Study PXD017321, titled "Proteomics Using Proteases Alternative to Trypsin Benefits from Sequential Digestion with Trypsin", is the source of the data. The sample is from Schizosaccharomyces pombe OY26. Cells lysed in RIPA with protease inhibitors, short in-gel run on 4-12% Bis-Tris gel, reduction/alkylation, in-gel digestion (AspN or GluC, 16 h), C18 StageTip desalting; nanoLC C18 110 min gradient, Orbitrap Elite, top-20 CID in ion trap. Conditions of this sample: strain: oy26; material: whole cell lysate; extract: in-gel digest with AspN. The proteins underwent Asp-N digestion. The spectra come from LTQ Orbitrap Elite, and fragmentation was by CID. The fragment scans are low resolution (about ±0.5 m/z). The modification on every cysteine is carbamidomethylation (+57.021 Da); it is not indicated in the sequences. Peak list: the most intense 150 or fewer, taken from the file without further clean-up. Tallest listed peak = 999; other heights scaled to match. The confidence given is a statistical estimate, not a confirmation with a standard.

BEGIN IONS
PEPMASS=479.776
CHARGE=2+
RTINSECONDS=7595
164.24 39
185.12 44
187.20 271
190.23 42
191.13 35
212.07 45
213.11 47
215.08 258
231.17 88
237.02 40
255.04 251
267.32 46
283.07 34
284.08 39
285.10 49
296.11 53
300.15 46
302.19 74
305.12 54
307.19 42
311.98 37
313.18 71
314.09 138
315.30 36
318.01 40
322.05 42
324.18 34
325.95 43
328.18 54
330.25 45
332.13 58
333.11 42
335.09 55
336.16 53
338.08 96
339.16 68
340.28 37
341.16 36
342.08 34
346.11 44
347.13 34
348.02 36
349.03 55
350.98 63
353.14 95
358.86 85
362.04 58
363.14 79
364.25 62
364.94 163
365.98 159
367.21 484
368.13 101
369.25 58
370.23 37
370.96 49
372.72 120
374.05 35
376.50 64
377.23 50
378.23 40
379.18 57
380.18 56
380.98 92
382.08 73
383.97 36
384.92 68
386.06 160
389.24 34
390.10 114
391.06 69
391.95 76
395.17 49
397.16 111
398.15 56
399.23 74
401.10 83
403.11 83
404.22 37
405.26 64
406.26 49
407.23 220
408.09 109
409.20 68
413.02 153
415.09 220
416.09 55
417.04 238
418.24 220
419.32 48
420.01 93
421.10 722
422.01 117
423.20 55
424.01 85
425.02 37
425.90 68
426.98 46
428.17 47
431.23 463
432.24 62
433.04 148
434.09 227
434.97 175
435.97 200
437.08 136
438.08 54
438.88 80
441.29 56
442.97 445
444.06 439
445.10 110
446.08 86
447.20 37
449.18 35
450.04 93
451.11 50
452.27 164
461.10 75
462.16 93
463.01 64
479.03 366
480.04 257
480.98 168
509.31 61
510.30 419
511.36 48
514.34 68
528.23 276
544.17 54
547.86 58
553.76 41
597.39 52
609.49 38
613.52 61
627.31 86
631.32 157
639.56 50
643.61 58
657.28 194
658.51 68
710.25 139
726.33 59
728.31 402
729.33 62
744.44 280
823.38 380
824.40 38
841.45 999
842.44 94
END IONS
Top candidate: DVLSIEALV (almost certain)
Monoisotopic mass: 957.5383 Da
Protein match: Fatty acid synthase subunit beta (fas1, Q9UUG0)
Neutral mass: 957.537 Da
Stretches of unproven order: D1-V2
Identified fragments:
y2+ +LV 231.17
y3+ +A 302.19
y4+ +E 431.23
y6+ +SI 631.32
y7+ +L 744.44
b2+ +DV 215.08
b3+ +L 328.18
b4+ +S 415.09
b5+ +I 528.23
b6+ +E 657.28
b7+ +A 728.31
b8+ +L 841.45
b4-H2O+ 397.16
b5-H2O+ 510.30
b7-H2O+ 710.25
b8-H2O+ 823.38
a3+ 300.15
b4+ M+1 416.09
y4+ M+1 432.24
b5-H2O+ M+1 511.36
b7+ M+1 729.33
b8-H2O+ M+1 824.40
b8+ M+1 842.44